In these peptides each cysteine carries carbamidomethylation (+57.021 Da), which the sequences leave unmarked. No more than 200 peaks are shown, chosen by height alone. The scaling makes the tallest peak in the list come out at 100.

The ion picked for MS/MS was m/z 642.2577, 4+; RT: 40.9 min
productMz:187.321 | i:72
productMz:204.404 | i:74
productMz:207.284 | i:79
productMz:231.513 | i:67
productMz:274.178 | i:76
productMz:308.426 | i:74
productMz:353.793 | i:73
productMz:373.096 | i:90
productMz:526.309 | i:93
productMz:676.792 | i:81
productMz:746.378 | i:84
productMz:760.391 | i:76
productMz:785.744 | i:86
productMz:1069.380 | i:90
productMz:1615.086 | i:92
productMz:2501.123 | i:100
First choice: HSHYEDCASPCQTSCPFPEEK
Confidence: possible
Measured neutral mass: 2565.002 Da
Matched peaks:
b9-H2O 1069.380
y6 746.378

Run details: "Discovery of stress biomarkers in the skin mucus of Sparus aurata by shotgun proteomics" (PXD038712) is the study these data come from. Organism: Sparus aurata. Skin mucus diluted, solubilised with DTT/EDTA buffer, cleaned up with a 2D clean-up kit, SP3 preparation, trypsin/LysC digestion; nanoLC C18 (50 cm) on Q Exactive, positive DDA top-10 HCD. Digested with trypsin. Instrument of acquisition: Q Exactive.